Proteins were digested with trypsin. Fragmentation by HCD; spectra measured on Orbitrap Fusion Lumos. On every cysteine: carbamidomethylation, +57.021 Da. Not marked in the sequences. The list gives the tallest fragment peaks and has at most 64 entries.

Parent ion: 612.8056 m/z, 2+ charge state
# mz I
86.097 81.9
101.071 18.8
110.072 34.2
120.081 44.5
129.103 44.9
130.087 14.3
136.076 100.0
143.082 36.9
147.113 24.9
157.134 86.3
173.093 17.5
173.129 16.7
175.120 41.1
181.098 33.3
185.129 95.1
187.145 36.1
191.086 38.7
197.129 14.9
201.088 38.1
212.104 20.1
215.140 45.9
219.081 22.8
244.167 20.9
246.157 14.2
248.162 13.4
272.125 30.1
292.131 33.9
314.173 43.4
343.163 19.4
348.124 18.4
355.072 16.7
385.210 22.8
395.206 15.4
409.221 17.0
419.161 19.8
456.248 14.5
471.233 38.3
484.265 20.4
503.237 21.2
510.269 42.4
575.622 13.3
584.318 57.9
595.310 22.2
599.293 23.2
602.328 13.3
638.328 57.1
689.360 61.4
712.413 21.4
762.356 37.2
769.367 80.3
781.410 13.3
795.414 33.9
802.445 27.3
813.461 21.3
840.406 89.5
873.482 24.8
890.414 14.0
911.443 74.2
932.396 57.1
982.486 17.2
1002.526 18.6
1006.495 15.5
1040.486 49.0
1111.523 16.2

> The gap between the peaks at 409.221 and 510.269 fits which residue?
Between the peaks lies a gap of 101.048, matching threonine (T), for which the residue mass is 101.048.

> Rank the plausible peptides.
{"LAEAAMQTYAR": "very strong"}

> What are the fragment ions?
136.076 imm. Y; 185.129 b2; 840.406 y7; 157.134 a2; 86.097 imm. L/I; 769.367 y6; 911.443 y8; 638.328 y5; 1040.486 y9; 314.173 b3; 510.269 y4; 175.120 y1; 201.088 int(AE); 143.082 int(AA); 272.125 int(AEA); 385.210 b4; 343.163 int(AEAA); 101.071 imm. Q; 173.093 int(AE-CO); 409.221 y3; 1111.523 y10; 456.248 b5; 246.157 y2

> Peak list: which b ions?
b2, b3, b4 and b5.

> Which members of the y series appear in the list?
y1, y2, y3, y4, y5, y6, y7, y8, y9 and y10.